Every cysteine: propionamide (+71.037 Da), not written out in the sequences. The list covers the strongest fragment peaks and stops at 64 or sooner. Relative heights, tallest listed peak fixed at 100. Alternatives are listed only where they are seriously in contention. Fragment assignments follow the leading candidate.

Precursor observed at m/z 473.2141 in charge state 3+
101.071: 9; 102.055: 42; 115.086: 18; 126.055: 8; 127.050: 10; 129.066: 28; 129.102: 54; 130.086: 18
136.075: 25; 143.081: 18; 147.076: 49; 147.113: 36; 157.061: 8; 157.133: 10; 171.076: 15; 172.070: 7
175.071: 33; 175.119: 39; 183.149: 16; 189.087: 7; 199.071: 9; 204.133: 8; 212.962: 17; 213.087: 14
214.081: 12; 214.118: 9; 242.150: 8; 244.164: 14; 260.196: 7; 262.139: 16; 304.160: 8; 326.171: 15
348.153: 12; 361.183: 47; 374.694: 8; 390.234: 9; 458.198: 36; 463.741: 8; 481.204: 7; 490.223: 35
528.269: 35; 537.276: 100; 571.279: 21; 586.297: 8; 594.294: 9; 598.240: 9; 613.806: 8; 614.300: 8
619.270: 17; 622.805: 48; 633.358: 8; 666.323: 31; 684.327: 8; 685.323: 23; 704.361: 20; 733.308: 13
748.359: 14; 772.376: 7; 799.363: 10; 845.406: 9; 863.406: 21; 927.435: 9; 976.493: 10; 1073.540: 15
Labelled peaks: y3 (361.183), immonium E (102.055), y1 (175.119), b4 (458.198), y4 (490.223), b6 (685.323), b5 (571.279), y5 (619.270), y6 (733.308), b7 (799.363), y2 (304.160)
Proposed peptide: DRGELNNEQ[Deamidated]GER
Confidence in the match: 0.99
Could also be: none in contention
Modified residues: deamidation on Q9; Chemical formula: C54H88N20O25; Theoretical neutral mass: 1416.6229 Da; Precursor error: -1.7 ppm; Explained intensity: 24%; Protein: Sodium/potassium-transporting ATPase subunit beta (ATP1B1, G3MWR4); Protein's organism: Bos taurus; Precursor neutral mass: 1416.620 Da; Stretches of unproven order: D1-E4

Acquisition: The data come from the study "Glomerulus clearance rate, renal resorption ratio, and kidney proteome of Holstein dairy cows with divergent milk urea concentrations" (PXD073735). The sample was sourced from Bos taurus. Experimental condition: strain: German Holstein; material: kidney cortex and medulla; medium: total mixed ration, 15% crude protein. Protein digestion was performed with trypsin. For these measurements the instrument was Q Exactive HF.